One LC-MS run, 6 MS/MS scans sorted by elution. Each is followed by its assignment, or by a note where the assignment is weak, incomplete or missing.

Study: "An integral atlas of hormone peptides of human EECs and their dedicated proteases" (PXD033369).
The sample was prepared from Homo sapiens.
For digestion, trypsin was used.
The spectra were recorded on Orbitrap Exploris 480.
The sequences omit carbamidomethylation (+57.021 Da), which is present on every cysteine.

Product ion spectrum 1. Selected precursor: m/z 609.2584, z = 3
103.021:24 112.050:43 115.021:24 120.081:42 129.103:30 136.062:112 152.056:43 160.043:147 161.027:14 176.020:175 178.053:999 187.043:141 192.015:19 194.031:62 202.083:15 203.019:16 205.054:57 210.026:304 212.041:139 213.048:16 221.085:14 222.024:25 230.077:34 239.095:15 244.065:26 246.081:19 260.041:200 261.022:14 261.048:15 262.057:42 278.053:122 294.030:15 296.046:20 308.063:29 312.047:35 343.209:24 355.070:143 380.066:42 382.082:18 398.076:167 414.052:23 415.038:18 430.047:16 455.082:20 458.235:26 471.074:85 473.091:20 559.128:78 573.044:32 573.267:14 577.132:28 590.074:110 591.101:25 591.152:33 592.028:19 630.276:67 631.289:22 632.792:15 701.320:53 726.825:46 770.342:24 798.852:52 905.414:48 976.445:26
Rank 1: DNGSGMCKAGFAGDDAPR
Conf.: highly likely, 90%
Residues whose order the peaks leave open: D1-N2, G5-M6, C7-K8, G10-F11, A16-R18
Marked peaks:
103.021 24 ?
112.050 43 ?
115.021 24 ?
120.081 42 imm(F)
129.103 30 ?
136.062 112 ?
152.056 43 ?
160.043 147 ?
161.027 14 ?
176.020 175 ?
178.053 999 ?
187.043 141 ?
192.015 19 ?
194.031 62 ?
202.083 15 a2
203.019 16 ?
205.054 57 ?
210.026 304 ?
212.041 139 ?
213.048 16 b2-NH3
221.085 14 ?
222.024 25 ?
230.077 34 b2
239.095 15 ?
244.065 26 ?
246.081 19 ?
260.041 200 ?
261.022 14 ?
261.048 15 ?
262.057 42 ?
278.053 122 ?
294.030 15 ?
296.046 20 ?
308.063 29 ?
312.047 35 ?
343.209 24 y3
355.070 143 ?
380.066 42 ?
382.082 18 ?
398.076 167 ?
414.052 23 ?
415.038 18 ?
430.047 16 ?
455.082 20 ?
458.235 26 y4
471.074 85 ?
473.091 20 ?
559.128 78 ?
573.044 32 ?
573.267 14 y5
577.132 28 ?
590.074 110 ?
591.101 25 ?
591.152 33 ?
592.028 19 ?
630.276 67 y6
631.289 22 ?
632.792 15 y12++
701.320 53 y7
726.825 46 y14++
770.342 24 y15++
798.852 52 y16++
905.414 48 y9
976.445 26 y10

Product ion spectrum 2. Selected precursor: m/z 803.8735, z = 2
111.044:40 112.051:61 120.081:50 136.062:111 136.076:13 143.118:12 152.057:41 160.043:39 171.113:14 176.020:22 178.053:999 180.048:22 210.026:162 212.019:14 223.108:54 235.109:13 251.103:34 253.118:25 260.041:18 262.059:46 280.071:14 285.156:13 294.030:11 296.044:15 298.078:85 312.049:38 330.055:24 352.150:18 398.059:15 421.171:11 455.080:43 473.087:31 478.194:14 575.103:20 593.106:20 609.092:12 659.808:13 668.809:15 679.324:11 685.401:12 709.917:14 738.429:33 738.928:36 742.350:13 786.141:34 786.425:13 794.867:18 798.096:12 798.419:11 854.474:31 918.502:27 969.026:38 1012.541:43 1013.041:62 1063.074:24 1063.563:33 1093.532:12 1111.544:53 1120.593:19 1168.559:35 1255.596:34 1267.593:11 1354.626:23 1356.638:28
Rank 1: SYTSGPGSRISSSSFS
Conf.: highly likely, 90%
Residues whose order the peaks leave open: S1-Y2, P6-S11, F15-S16
Marked peaks:
111.044 40 ?
112.051 61 ?
120.081 50 imm(F)
136.062 111 ?
136.076 13 imm(Y)
143.118 12 ?
152.057 41 ?
160.043 39 ?
171.113 14 ?
176.020 22 ?
178.053 999 ?
180.048 22 ?
210.026 162 ?
212.019 14 ?
223.108 54 a2
235.109 13 y2-H2O
251.103 34 b2
253.118 25 y2
260.041 18 ?
262.059 46 ?
280.071 14 ?
285.156 13 ?
294.030 11 ?
296.044 15 ?
298.078 85 ?
312.049 38 ?
330.055 24 ?
352.150 18 b3
398.059 15 ?
421.171 11 b4-H2O
455.080 43 ?
473.087 31 ?
478.194 14 b5-H2O
575.103 20 ?
593.106 20 ?
609.092 12 ?
659.808 13 ?
668.809 15 b14-H2O++
679.324 11 ?
685.401 12 ?
709.917 14 ?
738.429 33 ?
738.928 36 ?
742.350 13 b15-H2O++
786.141 34 ?
786.425 13 ?
794.867 18 p-H2O++
798.096 12 ?
798.419 11 ?
854.474 31 ?
918.502 27 ?
969.026 38 ?
1012.541 43 ?
1013.041 62 ?
1063.074 24 ?
1063.563 33 ?
1093.532 12 b11
1111.544 53 y11
1120.593 19 ?
1168.559 35 y12
1255.596 34 y13
1267.593 11 b13
1354.626 23 b14
1356.638 28 y14

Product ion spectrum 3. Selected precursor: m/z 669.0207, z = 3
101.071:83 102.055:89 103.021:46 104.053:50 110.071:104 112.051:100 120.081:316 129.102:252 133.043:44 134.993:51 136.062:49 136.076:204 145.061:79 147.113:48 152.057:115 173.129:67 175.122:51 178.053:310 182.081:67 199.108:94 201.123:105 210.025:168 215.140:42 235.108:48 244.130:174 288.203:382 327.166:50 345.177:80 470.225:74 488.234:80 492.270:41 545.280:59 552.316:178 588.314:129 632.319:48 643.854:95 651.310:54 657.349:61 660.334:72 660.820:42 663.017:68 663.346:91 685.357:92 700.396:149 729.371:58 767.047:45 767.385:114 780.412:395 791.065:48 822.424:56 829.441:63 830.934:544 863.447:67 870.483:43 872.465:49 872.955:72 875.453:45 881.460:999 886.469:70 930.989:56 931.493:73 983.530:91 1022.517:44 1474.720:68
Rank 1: SGVTTCLRFPGQLNADLR
Conf.: almost certain, 99%
Residues whose order the peaks leave open: S1-G2, G11-L13, N14-D16
Marked peaks:
101.071 83 imm(Q)
102.055 89 ?
103.021 46 ?
104.053 50 ?
110.071 104 ?
112.051 100 ?
120.081 316 imm(F)
129.102 252 ?
133.043 44 imm(C(cam))
134.993 51 ?
136.062 49 ?
136.076 204 ?
145.061 79 b2
147.113 48 ?
152.057 115 ?
173.129 67 internal VT-CO
175.122 51 y1
178.053 310 ?
182.081 67 ?
199.108 94 ?
201.123 105 internal VT
210.025 168 ?
215.140 42 ?
235.108 48 ?
244.130 174 b3
288.203 382 y2
327.166 50 b4-H2O
345.177 80 b4
470.225 74 ?
488.234 80 ?
492.270 41 y9++
545.280 59 ?
552.316 178 ?
588.314 129 y5
632.319 48 ?
643.854 95 y11++
651.310 54 ?
657.349 61 ?
660.334 72 ?
660.820 42 ?
663.017 68 p-H2O+++
663.346 91 p-NH3+++
685.357 92 ?
700.396 149 y12++
729.371 58 ?
767.047 45 ?
767.385 114 ?
780.412 395 y13++
791.065 48 ?
822.424 56 y14-NH3++
829.441 63 ?
830.934 544 y14++
863.447 67 ?
870.483 43 ?
872.465 49 y15-H2O++
872.955 72 y15-NH3++
875.453 45 b8
881.460 999 y15++
886.469 70 y8
930.989 56 y16++
931.493 73 y16++ M+1
983.530 91 y9
1022.517 44 b9
1474.720 68 ?

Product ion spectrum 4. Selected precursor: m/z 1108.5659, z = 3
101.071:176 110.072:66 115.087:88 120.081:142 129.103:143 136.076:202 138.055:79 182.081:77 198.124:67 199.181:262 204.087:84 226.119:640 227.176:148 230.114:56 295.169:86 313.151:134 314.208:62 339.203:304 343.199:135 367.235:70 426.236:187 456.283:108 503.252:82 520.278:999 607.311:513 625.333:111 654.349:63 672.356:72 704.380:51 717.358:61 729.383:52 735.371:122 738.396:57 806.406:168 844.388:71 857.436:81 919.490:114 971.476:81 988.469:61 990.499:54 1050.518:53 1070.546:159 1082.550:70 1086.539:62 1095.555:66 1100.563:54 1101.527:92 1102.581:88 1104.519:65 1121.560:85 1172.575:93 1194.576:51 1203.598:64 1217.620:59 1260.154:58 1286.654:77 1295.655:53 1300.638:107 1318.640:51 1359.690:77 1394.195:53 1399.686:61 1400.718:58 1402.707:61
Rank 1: IISAASEGGANVFTVSYFKNNAYLAQSPQLY
Conf.: almost certain, 99%
Residues whose order the peaks leave open: S6-E7, G9-A10, T14-A22, P28-Q29
Marked peaks:
101.071 176 imm(Q)
110.072 66 ?
115.087 88 ?
120.081 142 imm(F)
129.103 143 ?
136.076 202 imm(Y)
138.055 79 ?
182.081 77 y1
198.124 67 internal PQ-CO
199.181 262 a2
204.087 84 ?
226.119 640 internal PQ
227.176 148 b2
230.114 56 internal SAA
295.169 86 y2
313.151 134 internal QSP
314.208 62 b3
339.203 304 internal PQL
343.199 135 internal ISAA
367.235 70 b4-H2O
426.236 187 internal SPQL
456.283 108 b5
503.252 82 y4-NH3
520.278 999 y4
607.311 513 y5
625.333 111 ?
654.349 63 b7-H2O
672.356 72 b7
704.380 51 ?
717.358 61 y6-H2O
729.383 52 b8
735.371 122 y6
738.396 57 ?
806.406 168 y7
844.388 71 ?
857.436 81 b10
919.490 114 y8
971.476 81 b11
988.469 61 ?
990.499 54 ?
1050.518 53 ?
1070.546 159 b12
1082.550 70 y9
1086.539 62 ?
1095.555 66 ?
1100.563 54 ?
1101.527 92 ?
1102.581 88 ?
1104.519 65 ?
1121.560 85 b22++
1172.575 93 ?
1194.576 51 b23-NH3++
1203.598 64 ?
1217.620 59 b13
1260.154 58 ?
1286.654 77 b25-NH3++
1295.655 53 ?
1300.638 107 b14-H2O
1318.640 51 ?
1359.690 77 ?
1394.195 53 b27-NH3++
1399.686 61 ?
1400.718 58 b15-NH3
1402.707 61 b27++

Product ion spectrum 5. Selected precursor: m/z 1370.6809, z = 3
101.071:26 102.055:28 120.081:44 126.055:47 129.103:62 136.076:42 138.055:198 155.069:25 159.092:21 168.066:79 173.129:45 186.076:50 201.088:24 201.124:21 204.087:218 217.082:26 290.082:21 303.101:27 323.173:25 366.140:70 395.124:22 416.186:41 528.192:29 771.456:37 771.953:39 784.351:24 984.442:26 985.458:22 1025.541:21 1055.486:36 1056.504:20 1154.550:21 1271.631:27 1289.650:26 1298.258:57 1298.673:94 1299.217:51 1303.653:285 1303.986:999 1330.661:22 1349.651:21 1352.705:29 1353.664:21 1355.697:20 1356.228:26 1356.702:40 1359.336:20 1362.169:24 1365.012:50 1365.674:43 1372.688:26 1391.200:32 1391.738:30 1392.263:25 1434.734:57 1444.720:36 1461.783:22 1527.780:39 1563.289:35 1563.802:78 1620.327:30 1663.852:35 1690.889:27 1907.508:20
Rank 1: AEPPQCTSLAWSADGQTLFAGYTDN(deam)LVRVWQVTIGTR
Conf.: about even, 45%
Not ruled out: AEPPQCTSLAWSADGQTLFAGYTDNLVRVWQ(deam)VTIGTR (less likely, 10%)
Same sequence; the site is what is uncertain.
Marked peaks for the leading candidate:
101.071 26 imm(Q)
102.055 28 imm(E)
120.081 44 imm(F)
126.055 47 ?
129.103 62 ?
136.076 42 imm(Y)
138.055 198 ?
155.069 25 ?
159.092 21 imm(W)
168.066 79 ?
173.129 45 ?
186.076 50 ?
201.088 24 b2
201.124 21 ?
204.087 218 ?
217.082 26 ?
290.082 21 ?
303.101 27 ?
323.173 25 ?
366.140 70 ?
395.124 22 ?
416.186 41 ?
528.192 29 ?
771.456 37 ?
771.953 39 y13++
784.351 24 ?
984.442 26 b9
985.458 22 ?
1025.541 21 y18++
1055.486 36 b10
1056.504 20 ?
1154.550 21 ?
1271.631 27 y34+++
1289.650 26 y23-H2O++
1298.258 57 ?
1298.673 94 y23++
1299.217 51 ?
1303.653 285 ?
1303.986 999 y35+++
1330.661 22 ?
1349.651 21 ?
1352.705 29 ?
1353.664 21 ?
1355.697 20 ?
1356.228 26 ?
1356.702 40 ?
1359.336 20 ?
1362.169 24 ?
1365.012 50 p-NH3+++
1365.674 43 ?
1372.688 26 ?
1391.200 32 ?
1391.738 30 y25++
1392.263 25 ?
1434.734 57 ?
1444.720 36 ?
1461.783 22 ?
1527.780 39 ?
1563.289 35 ?
1563.802 78 y28++
1620.327 30 y29++
1663.852 35 y30++
1690.889 27 ?
1907.508 20 ?

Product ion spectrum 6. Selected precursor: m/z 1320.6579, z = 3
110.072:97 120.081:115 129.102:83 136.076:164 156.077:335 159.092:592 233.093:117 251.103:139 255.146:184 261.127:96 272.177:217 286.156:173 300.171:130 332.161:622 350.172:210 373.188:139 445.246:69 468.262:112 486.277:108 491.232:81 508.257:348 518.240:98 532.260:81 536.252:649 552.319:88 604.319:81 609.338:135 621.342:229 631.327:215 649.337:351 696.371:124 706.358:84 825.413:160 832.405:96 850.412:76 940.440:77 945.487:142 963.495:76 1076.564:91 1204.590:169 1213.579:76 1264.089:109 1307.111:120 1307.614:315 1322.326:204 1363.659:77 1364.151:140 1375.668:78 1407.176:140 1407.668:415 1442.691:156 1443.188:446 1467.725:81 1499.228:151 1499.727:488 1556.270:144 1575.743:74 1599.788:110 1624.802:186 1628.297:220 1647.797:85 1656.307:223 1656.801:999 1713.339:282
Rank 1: YSVWIGGSILASLSTFQQM(ox)WISKQEYDESGPSIVH
Conf.: highly likely, 95%
Residues whose order the peaks leave open: Y1-S2, G7-S8, S14-I21, S22-Y26, P31-I33
Marked peaks:
110.072 97 imm(H)
120.081 115 imm(F)
129.102 83 ?
136.076 164 imm(Y)
156.077 335 y1
159.092 592 imm(W)
233.093 117 b2-H2O
251.103 139 b2
255.146 184 y2
261.127 96 ?
272.177 217 internal WI-CO
286.156 173 internal VW
300.171 130 internal WI
332.161 622 b3-H2O
350.172 210 b3
373.188 139 internal SVW
445.246 69 ?
468.262 112 ?
486.277 108 ?
491.232 81 ?
508.257 348 a4
518.240 98 b4-H2O
532.260 81 ?
536.252 649 b4
552.319 88 y5
604.319 81 ?
609.338 135 y6
621.342 229 a5
631.327 215 b5-H2O
649.337 351 b5
696.371 124 y7
706.358 84 b6
825.413 160 y8
832.405 96 b8-H2O
850.412 76 b8
940.440 77 y9
945.487 142 b9-H2O
963.495 76 b9
1076.564 91 ?
1204.590 169 ?
1213.579 76 ?
1264.089 109 ?
1307.111 120 y22++
1307.614 315 y22++ M+1
1322.326 204 ?
1363.659 77 y23++
1364.151 140 y23++ M+1
1375.668 78 ?
1407.176 140 y24++
1407.668 415 y24++ M+1
1442.691 156 y25++
1443.188 446 y25++ M+1
1467.725 81 ?
1499.228 151 y26++
1499.727 488 y26++ M+1
1556.270 144 ?
1575.743 74 y14
1599.788 110 ?
1624.802 186 ?
1628.297 220 ?
1647.797 85 y30-NH3++
1656.307 223 y30++
1656.801 999 ?
1713.339 282 ?